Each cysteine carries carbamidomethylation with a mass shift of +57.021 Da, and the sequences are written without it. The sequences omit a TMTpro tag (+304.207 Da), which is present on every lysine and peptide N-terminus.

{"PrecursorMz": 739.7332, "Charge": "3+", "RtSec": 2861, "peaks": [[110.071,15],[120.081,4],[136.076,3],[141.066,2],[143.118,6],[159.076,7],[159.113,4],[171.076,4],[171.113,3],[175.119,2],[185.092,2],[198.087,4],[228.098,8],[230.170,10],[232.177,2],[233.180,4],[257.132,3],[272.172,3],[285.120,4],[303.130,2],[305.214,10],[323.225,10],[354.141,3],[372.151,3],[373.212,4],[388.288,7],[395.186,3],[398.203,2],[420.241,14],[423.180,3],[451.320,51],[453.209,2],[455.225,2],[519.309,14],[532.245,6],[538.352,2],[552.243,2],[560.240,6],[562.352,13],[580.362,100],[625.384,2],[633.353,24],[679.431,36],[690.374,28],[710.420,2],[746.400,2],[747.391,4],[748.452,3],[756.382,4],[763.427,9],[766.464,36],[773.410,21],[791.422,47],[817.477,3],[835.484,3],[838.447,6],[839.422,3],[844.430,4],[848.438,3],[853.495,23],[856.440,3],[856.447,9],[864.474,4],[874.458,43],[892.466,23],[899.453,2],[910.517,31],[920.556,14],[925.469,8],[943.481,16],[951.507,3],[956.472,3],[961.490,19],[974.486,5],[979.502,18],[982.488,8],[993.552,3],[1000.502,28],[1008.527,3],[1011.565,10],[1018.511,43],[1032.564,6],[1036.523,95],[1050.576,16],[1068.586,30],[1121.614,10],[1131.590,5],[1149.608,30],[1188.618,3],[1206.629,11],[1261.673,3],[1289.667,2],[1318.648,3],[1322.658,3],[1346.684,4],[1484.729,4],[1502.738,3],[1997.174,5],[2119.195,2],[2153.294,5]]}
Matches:
1. DVNGTTSGIGTGSSVEK (99%)
Modified residues: only the fixed ones | Formula: C80[13C]14H159N21[15N]4O35 | Theoretical neutral mass: 2216.1782 Da | Mass error: -0.2 ppm | Intensity explained: 75% | Measured neutral mass: 2216.178 Da | Stretches of unproven order: none
Annotated peaks:
| m/z | ion |
|---|---|
| 451.32 | y1 |
| 580.36 | y2 |
| 679.43 | y3 |
| 766.46 | y4 |
| 853.50 | y5 |
| 910.52 | y6 |
| 1011.57 | y7 |
| 1068.59 | y8 |
| 420.24 | b1 |
| 519.31 | b2 |
| 633.35 | b3 |
| 690.37 | b4 |
| 791.42 | b5 |
| 892.47 | b6 |
| 979.50 | b7 |
| 1036.52 | b8 |
| 1149.61 | b9 |
| 1206.63 | b10 |
| 562.35 | y2-H2O |
| 748.45 | y4-H2O |
| 835.48 | y5-H2O |
| 993.55 | y7-H2O |
| 1050.58 | y8-H2O |
| 773.41 | b5-H2O |
| 874.46 | b6-H2O |
| 961.49 | b7-H2O |
| 1018.51 | b8-H2O |
| 1131.59 | b9-H2O |
| 1188.62 | b10-H2O |
| 1289.67 | b11-H2O |
| 1346.68 | b12-H2O |
| 763.43 | a5 |
| 864.47 | a6 |
| 951.51 | a7 |
| 1008.53 | a8 |
| 1121.61 | a9 |
| 141.07 | internal GT-H2O |
| 143.12 | internal GI-CO |
| 159.08 | internal GT |
| 171.11 | internal GI |
| 303.13 | internal GTGS |
| 305.21 | whole tag |

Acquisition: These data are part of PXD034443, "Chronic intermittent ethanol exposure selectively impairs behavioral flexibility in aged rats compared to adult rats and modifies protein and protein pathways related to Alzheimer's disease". Taxonomy: Rattus norvegicus. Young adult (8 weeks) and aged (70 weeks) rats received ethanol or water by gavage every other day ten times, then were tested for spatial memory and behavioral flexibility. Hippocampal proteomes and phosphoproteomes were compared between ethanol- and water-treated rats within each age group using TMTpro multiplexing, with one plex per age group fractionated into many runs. Sample details: material: hippocampus; time: young adult (8 weeks old at start); tmt mix: ethanol gavage and water gavage rats; fraction: 20. Proteolysis was carried out with trypsin. Recorded on Q Exactive HF.